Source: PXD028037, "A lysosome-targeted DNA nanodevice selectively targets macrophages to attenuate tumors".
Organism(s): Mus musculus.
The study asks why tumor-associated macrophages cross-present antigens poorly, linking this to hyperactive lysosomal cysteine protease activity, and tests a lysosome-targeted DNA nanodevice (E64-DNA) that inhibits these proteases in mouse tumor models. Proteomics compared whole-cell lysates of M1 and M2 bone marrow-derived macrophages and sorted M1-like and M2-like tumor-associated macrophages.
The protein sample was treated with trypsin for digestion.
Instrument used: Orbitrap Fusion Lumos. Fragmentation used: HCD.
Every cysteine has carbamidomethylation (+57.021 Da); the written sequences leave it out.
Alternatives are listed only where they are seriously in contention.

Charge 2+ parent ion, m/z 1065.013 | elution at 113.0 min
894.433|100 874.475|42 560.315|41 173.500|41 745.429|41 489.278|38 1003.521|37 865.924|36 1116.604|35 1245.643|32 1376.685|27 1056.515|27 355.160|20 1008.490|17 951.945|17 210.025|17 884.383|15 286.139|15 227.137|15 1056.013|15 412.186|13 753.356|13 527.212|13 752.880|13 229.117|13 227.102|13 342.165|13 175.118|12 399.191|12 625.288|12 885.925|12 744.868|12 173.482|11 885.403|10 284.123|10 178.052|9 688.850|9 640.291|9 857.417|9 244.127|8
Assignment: [Acetyl]-ALDGPEQMELEEGKAGSGLR (confidence 0.99)
Modifications: acetylation on the N-terminus
Elemental formula: C88H145N25O34S
Bonds covered: 14 of 19
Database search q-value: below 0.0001
Protein match: 26S proteasome regulatory subunit 8 (Psmc5, P62196)
Location: 2-21
Order not fixed by the main ion series: P5-E6, G13-K14, G16-L19
Marked peaks:
894.433 y17++
874.475 y9+
560.315 y6+
745.429 y8+
489.278 y5+
1003.521 y10+
865.924 y16++
1116.604 y11+
1245.643 y12+
1376.685 y13+
1056.515 precursor-NH3++
355.160 internal PEQ
1008.490 y19++
951.945 y18++
884.383 b8+
286.139 internal LDG
227.137 b2+
1056.013 precursor-H2O++
412.186 internal GPEQ
752.880 y14++
229.117 internal LD
227.102 internal PE
342.165 b3+
175.118 y1+
399.191 b4+
625.288 b6+
885.925 y17-NH3++
284.123 internal GPE
688.850 y13++
857.417 y16-NH3++